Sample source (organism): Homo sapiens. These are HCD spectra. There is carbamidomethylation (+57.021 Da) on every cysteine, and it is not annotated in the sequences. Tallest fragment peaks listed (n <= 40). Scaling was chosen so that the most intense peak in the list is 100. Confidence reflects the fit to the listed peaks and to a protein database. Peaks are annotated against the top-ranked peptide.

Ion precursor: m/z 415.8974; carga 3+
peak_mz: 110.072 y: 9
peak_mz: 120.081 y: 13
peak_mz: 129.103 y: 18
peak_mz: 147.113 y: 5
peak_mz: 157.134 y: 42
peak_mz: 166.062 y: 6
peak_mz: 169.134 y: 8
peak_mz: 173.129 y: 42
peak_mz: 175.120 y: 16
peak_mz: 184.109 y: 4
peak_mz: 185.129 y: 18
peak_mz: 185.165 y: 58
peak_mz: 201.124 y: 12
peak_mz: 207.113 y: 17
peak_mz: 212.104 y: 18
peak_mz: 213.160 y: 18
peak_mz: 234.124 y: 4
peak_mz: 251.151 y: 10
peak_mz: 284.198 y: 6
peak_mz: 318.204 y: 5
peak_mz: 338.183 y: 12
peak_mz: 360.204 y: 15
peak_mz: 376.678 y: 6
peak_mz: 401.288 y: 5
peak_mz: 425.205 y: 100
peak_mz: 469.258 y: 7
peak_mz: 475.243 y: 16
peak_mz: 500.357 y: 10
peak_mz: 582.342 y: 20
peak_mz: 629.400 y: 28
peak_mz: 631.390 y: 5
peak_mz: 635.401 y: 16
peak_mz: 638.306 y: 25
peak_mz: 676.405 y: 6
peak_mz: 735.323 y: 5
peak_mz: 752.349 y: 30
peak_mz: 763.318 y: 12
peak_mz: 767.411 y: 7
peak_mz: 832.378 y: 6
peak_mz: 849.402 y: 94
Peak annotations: 175.120 = y1 +R; 338.183 = y2 +Y; 475.243 = y3 +H; 638.306 = y4 +Y; 752.349 = y5 +N; 376.678 = y5^2; 849.402 = y6 +P; 425.205 = y6^2; 213.160 = b2 +VL; 284.198 = b3 +A; 735.323 = y5-17; 832.378 = y6-17; 185.165 = a2; 157.134 = LA-28 internal; 184.109 = PN-28 internal; 185.129 = LA internal; 212.104 = PN internal; 110.072 = imm(H)
Rank 1: VLAIPNYHYR (0.99)
Modified residues: none | Chemical formula: C59H88N16O14 | Calculated monoisotopic mass: 1244.6666 Da | Explained intensity: 64% | Bond coverage: 8 of 9 | Taxon: Homo sapiens | Neutral mass: 1244.670 Da | Order not shown by the fragments: V1-L2